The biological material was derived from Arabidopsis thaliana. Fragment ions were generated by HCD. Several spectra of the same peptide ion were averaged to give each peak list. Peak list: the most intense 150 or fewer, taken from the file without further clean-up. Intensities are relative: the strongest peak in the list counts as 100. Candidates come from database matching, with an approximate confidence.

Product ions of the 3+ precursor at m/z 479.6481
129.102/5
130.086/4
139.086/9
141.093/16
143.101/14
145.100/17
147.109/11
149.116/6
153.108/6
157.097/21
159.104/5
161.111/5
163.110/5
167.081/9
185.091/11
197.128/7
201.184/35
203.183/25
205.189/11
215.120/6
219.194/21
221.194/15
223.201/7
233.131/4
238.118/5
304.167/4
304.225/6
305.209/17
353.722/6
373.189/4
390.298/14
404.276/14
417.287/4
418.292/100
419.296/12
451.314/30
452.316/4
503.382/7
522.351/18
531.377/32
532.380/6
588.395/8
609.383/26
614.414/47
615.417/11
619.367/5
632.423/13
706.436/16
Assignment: [+304.2054]-LLTVPSAK[+304.2054] (prob. 99%)
Modified residues: an iTRAQ 8-plex tag on the N-terminus and an iTRAQ 8-plex tag on K8
Formula: C52[13C]14H117N15[15N]2O17
Intensity explained: 60%
Bonds covered: 7 of 7
Residues whose order the peaks leave open: none
Peaks accounted for: 418.292 is b1, 614.414 is b3-H2O, 531.377 is b2, 451.314 is y1, 609.383 is y3, 157.097 is PS-CO internal, 522.351 is y2, 305.209 is cleaved tag, 706.436 is y4, 390.298 is a1, 632.423 is b3, 419.296 is b1 13C, 615.417 is b3-H2O 13C, 185.091 is PS internal, 167.081 is PS-H2O internal, 197.128 is VP internal, 503.382 is a2, 353.722 is y4^2, 532.380 is b2 13C, 452.316 is y1 13C